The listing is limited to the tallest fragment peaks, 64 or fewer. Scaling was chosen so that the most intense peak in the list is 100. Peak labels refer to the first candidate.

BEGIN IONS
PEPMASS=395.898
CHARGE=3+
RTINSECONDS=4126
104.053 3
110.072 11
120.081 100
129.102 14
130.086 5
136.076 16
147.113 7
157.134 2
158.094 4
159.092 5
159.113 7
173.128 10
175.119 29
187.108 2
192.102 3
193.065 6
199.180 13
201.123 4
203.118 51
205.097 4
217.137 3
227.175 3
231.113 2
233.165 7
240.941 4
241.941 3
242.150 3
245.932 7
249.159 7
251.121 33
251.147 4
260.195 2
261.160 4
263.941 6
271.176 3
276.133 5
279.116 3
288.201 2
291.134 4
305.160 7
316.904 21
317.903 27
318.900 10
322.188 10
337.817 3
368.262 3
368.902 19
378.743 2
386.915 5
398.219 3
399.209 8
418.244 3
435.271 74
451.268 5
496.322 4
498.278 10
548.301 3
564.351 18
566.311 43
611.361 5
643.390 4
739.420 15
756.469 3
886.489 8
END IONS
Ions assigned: {"y1 +R": 175.119, "y3 +HS": 399.209, "y4 +V": 498.278, "y5 +L": 611.361, "y7 +GA": 739.420, "y8 +F": 886.489, "b2 +VS": 187.108, "y1-NH3": 158.094, "a2": 159.113, "internal GAL": 242.150, "internal FGA": 276.133, "immonium H": 110.072, "immonium F": 120.081}
Match: VSLFGALVHSR, 99%
Mods: none; Chemical formula: C54H88N16O14; Monoisotopic mass: 1184.6666 Da; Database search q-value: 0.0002; Species: Homo sapiens; Observed mass: 1184.672 Da; Residues whose order the peaks leave open: V1-S2, G5-A6, H9-S10

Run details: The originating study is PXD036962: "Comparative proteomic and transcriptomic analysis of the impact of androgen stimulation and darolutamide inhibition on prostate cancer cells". The origin of the sample is Homo sapiens. Androgen-sensitive VCaP prostate cancer cells were stimulated with the synthetic androgen R1881 and treated with the AR antagonist darolutamide, and profiled by label-free proteomics at two time points. The study compares protein responses with transcript responses to androgen stimulation and AR inhibition. Peptides were generated by digestion with trypsin. Instrument: Q Exactive Plus, HCD.